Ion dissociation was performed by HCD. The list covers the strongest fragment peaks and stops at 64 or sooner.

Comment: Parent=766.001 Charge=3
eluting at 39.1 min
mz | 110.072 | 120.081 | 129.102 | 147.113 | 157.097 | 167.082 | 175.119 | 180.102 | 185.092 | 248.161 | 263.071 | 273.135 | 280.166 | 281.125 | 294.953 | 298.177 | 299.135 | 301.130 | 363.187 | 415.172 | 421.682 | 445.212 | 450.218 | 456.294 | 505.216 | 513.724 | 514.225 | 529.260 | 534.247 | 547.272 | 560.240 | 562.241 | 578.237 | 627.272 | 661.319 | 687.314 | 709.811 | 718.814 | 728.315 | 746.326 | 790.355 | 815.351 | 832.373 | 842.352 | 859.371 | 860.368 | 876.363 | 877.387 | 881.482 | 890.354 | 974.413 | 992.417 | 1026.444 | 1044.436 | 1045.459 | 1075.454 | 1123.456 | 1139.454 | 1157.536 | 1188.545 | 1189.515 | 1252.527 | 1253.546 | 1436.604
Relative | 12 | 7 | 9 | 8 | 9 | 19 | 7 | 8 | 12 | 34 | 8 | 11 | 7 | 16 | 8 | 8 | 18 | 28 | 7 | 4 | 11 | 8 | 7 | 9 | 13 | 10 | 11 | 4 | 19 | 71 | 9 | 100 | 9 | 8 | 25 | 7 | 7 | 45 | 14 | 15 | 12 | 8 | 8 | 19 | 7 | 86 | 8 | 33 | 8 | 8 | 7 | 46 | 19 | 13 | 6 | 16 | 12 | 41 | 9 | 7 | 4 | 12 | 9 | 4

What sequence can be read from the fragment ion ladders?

Precursor (3+) at m/z 766.001: neutral mass 2294.981 Da.

Reading the y ions from the C-terminus, with water plus a proton (19.018) as the start:
y1 147.113: +128.095 = K
y2 248.161: +101.048 = T
y3 363.187: +115.026 = D
y4 450.218: +87.031 = S
y5 547.272: +97.054 = P
y6 661.319: +114.047 = N
y7 790.355: +129.036 = E
y8 877.387: +87.032 = S
y9 992.417: +115.030 = D
y10 1139.454: +147.037 = M(+15.99)
y11 1252.527: +113.073 = L/I
Mass difference, last y ion to MH+: 1043.46 = a gap, not read here

Start at 1.007 (a proton) and follow the b series from the N-terminus:
b2 301.130: +300.123 = possibly H + Y, or N + W (order not shown)
b? 415.172: +114.042 = perhaps N, or G + G
b? 562.241: +147.069 = F
b? 746.326: +184.085 = possibly P + S (order not shown)
b? 860.368: +114.042 = N
b? 1157.536: +297.168 = a gap, not read here

Between the cleavages of b 860.368 and y 1252.527, by the precursor mass: 184.10 = possibly P + S (order not shown)

The steps fix [300.123][114.042]F[184.085]N[184.10]LM(ox)DSENPSDTK, where a mass stands for residues that they leave open. Read L as L or I.

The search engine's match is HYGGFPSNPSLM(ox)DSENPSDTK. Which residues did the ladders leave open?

HY weighs 300.122, for the gap of 300.123.
GG weighs 114.043, for the gap of 114.042.
PS weighs 184.085, for the gap of 184.085.
PS weighs 184.085, for the gap of 184.10.
Its calculated mass is 2294.975 Da, and the precursor gives 2294.981.

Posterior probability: 0.99
Annotation: 147.113 = y1 | 248.161 = y2 | 363.187 = y3 | 450.218 = y4 | 547.272 = y5 | 661.319 = y6 | 790.355 = y7 | 877.387 = y8 | 992.417 = y9 | 1139.454 = y10 | 1252.527 = y11 | 718.814 = y13(2+) | 301.130 = b2 | 415.172 = b4 | 562.241 = b5 | 746.326 = b7 | 860.368 = b8 | 1157.536 = b11 | 129.102 = y1-H2O | 529.260 = y5-H2O | 859.371 = y8-H2O | 974.413 = y9-H2O | 1075.454 = y10-CH4SO | 1188.545 = y11-CH4SO | 709.811 = y13-H2O(2+) | 728.315 = b7-H2O | 842.352 = b8-H2O | 421.682 = b8-H2O(2+) | 1026.444 = b10-H2O | 513.724 = b10-H2O(2+) | 273.135 = a2 | 534.247 = a5 | 832.373 = a8 | 157.097 = PS-CO internal | 167.082 = PS-H2O internal | 185.092 = PS internal | 263.071 = M(ox)D internal | 280.166 = PSL-H2O internal | 281.125 = PSN-H2O internal | 298.177 = PSL internal | 299.135 = PSN internal | 445.212 = PSLM(ox) internal | 560.240 = PSLM(ox)D internal | 110.072 = immonium H | 120.081 = immonium F | 514.225 = b10-H2O(2+) M+1